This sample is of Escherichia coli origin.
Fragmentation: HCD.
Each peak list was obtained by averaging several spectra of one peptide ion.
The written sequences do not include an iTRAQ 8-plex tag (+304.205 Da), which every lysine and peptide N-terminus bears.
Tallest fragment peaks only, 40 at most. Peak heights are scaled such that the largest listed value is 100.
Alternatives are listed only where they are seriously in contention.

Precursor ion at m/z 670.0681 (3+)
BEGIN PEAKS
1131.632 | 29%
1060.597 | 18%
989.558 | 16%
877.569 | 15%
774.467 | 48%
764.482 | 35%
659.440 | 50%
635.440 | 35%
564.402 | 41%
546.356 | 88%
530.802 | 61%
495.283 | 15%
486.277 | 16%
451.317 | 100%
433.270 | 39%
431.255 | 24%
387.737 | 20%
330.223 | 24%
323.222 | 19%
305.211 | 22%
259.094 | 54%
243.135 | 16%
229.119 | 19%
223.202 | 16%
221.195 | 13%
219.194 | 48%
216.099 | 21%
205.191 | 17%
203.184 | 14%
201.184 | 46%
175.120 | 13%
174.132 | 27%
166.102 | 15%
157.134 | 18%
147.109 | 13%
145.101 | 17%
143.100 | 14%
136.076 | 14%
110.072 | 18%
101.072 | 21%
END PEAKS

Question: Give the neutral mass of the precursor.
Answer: The m/z less the proton mass (1.00728), all multiplied by 3, is 2007.182 Da.

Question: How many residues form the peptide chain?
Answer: 14 residues.

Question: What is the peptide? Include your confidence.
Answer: GALIDSQAAIEALK (99%)

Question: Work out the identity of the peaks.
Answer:
| m/z | ion |
|---|---|
| 451.317 | y1 |
| 564.402 | y2 |
| 635.440 | y3 |
| 764.482 | y4 |
| 877.569 | y5 |
| 433.270 | b2 |
| 546.356 | b3 |
| 659.440 | b4 |
| 774.467 | b5 |
| 989.558 | b7 |
| 1060.597 | b8 |
| 1131.632 | b9 |
| 216.099 | SQ internal |
| 229.119 | ID internal |
| 243.135 | IE internal |
| 101.072 | Q immonium |
| 305.211 | tag ion |

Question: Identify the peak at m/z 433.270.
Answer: The ion observed at m/z 433.270 is b2. It represents the first 2 residues (GA), charge 1+.

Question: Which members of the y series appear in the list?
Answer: y1, y2, y3, y4 and y5.

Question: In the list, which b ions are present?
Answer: b2, b3, b4, b5, b7, b8 and b9.

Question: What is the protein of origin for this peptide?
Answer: D-lactate dehydrogenase (ldhA, P52643), residues 235 to 248.